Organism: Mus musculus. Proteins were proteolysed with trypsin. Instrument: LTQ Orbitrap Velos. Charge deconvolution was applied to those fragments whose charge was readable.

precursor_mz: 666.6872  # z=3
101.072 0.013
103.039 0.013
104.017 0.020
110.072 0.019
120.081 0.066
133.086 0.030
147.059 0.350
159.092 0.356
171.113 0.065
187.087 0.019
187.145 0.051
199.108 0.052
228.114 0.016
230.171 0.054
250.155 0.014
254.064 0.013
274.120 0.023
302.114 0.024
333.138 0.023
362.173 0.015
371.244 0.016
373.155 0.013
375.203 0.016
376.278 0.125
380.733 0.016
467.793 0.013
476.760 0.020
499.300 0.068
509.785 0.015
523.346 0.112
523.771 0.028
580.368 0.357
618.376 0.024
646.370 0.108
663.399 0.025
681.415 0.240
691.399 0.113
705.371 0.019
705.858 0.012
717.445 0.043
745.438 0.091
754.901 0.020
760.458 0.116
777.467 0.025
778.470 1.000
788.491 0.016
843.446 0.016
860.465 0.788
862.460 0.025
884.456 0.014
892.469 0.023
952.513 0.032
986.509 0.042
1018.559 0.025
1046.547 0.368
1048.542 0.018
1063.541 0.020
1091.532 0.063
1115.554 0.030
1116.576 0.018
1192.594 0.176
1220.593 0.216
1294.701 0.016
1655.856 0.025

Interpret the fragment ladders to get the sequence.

The precursor sits at m/z 666.6872 with charge 3+, so the neutral mass is 1997.040 Da.

The y series goes from the C-terminus, and its starting value is water plus a proton (19.018):
y1 376.278: +357.260 = K(+229.16)
y2 523.346: +147.068 = F
y3 580.368: +57.022 = G
y4 681.415: +101.047 = T
y5 778.470: +97.055 = P
y6 952.513: +174.043 = C(+71.04)
End of the y ladder to MH+: 1045.53 = an unread stretch

b series read N-terminus first; origin at a proton (1.007):
b ion 371.244: +370.237 = an unread stretch
b ion 499.300: +128.056 = Q
b ion 646.370: +147.070 = F
b ion 745.438: +99.068 = V
b ion 860.465: +115.027 = D
b ion 1046.547: +186.082 = W
b ion 1220.593: +174.046 = C(+71.04)

Reading, N- to C-terminus: (370.237 Da)QFVDWC[Propionamide]PTGFK[TMT6plex] (unresolved stretches are given as masses).

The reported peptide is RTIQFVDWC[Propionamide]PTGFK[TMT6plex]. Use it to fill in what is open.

RTI accounts for the 370.237 gap (calc. 370.233).
The peptide's calculated mass is 1997.040 Da.

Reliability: very high, 99%
Annotated peaks: 101.072: Q immonium | 120.081: F immonium | 159.092: W immonium | 171.113: int PT-CO | 199.108: int PT | 230.171: tag ion | 250.155: b4^2 | 274.120: int DW-CO | 302.114: int DW | 362.173: int FVD | 371.244: b3 | 373.155: int C[Propionamide]PT | 375.203: int QFV | 376.278: y1 | 380.733: y5-H2O^2 | 476.760: y6^2 | 499.300: b4 | 523.346: y2 | 523.771: b8^2 | 580.368: y3 | 618.376: a5 | 646.370: b5 | 663.399: y4-H2O | 681.415: y4 | 717.445: a6 | 745.438: b6 | 760.458: y5-H2O | 778.470: y5 | 843.446: b7-NH3 | 860.465: b7 | 952.513: y6 | 1046.547: b8 | 1192.594: a9 | 1220.593: b9